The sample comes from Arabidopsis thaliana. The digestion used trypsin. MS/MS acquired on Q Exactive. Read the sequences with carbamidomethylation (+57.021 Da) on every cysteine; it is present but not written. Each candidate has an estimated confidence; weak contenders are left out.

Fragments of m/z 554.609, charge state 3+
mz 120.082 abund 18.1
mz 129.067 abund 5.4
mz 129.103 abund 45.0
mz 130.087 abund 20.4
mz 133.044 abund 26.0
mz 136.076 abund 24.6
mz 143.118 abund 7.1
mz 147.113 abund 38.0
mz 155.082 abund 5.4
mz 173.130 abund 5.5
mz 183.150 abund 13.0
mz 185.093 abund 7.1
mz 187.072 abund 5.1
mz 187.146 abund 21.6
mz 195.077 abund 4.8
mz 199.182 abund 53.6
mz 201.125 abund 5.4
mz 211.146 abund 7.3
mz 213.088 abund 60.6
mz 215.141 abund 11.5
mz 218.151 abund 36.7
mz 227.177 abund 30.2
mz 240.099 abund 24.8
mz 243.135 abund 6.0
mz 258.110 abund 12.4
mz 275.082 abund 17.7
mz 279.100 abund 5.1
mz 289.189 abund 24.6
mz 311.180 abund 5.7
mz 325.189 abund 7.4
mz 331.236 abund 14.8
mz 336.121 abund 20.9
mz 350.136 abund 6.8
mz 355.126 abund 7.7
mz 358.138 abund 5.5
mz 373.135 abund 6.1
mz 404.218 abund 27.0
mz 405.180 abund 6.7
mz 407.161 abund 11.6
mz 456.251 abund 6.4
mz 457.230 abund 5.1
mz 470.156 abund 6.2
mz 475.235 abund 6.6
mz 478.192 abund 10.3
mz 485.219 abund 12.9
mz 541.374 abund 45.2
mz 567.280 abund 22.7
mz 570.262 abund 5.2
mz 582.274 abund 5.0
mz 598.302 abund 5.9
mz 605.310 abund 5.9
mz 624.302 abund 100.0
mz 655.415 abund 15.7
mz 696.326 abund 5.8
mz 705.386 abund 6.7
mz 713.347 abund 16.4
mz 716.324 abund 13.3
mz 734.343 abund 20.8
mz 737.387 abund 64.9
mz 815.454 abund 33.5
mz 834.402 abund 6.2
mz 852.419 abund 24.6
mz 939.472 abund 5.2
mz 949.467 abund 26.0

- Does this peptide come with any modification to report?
  The answer is no.

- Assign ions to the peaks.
  - 147.113: y(1) +K
- 218.151: y(2) +A
- 289.189: y(3) +A
- 404.218: y(4) +D
- 567.280: y(5) +Y
- 624.302: y(6) +G
- 737.387: y(7) +L
- 852.419: y(8) +D
- 949.467: y(9) +P
- 475.235: y(9)++
- 227.177: b(2) +LL
- 713.347: b(6)
- 129.103: y(1)-H2O
- 130.087: y(1)-NH3
- 201.125: y(2)-NH3
- 834.402: y(8)-H2O
- 582.274: b(5)-NH3
- 696.326: b(6)-NH3
- 199.182: a(2)
- 185.093: PD-CO internal
- 187.072: DA internal
- 213.088: PD internal
- 215.141: LE-CO internal
- 240.099: EQ-H2O internal
- 243.135: LE internal
- 258.110: EQ internal
- 279.100: YD internal
- 336.121: GYD internal
- 350.136: YDA internal
- 355.126: EQD-H2O internal
- 358.138: QDN internal
- 373.135: EQD internal
- 407.161: GYDA internal
- 136.076: Imm-Y

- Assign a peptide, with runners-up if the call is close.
  LLEQDNPDLGYDAAK
Est. probability: 99%

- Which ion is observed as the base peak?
  It is y(6) at m/z 624.302: the last 6 residues (GYDAAK), charge 1+.

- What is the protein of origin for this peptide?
  Chaperonin CPN60, mitochondrial (CPN60, P29197), residues 499 to 513 (other genes whose proteins hold it: 5).

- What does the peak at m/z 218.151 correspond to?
  At m/z 218.151 the ion is y(2), which denotes the last 2 residues (AK), charge 1+.